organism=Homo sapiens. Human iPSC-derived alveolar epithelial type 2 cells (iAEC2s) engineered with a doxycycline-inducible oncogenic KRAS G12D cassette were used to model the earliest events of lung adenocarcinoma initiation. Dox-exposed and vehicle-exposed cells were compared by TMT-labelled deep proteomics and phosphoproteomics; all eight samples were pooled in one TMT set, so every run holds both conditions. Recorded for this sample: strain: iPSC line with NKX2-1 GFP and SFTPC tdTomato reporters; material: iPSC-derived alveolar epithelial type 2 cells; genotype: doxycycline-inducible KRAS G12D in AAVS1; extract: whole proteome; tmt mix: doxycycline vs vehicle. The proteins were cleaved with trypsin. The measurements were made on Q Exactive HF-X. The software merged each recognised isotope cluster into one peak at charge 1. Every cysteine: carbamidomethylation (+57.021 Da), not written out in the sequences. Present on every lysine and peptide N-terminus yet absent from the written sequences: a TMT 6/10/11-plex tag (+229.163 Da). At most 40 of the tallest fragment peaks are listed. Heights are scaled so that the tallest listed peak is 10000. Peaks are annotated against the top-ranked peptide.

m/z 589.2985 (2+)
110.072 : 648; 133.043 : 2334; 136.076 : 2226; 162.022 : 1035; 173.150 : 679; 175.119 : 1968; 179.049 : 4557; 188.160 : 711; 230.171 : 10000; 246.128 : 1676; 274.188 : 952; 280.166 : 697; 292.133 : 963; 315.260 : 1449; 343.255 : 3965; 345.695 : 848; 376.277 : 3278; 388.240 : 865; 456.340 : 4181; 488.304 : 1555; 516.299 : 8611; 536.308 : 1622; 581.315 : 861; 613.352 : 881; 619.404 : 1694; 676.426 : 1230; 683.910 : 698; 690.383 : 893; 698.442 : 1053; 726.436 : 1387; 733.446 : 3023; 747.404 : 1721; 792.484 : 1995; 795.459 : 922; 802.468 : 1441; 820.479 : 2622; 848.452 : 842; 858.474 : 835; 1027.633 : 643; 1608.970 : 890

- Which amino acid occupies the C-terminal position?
  That is cysteine (C).

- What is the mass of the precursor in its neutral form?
  1176.582 Da. Working: subtract the proton mass 1.00728 from the m/z, then multiply by 2.

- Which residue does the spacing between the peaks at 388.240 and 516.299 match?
  The gap equals 128.059 and corresponds to glutamine (Q), which has a residue mass of 128.059.

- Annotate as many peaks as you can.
  179.049: y1 +C
292.133: y2 +I
388.240: b2 +TG
516.299: b3 +Q
613.352: b4 +P
726.436: b5 +L
488.304: a3
698.442: a5
133.043: imm. C(cam)
230.171: cleaved tag

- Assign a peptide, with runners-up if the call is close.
  TGQPLCIC, 99%

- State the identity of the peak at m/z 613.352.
  It is b4 at m/z 613.352: the first 4 residues (TGQP), charge 1+.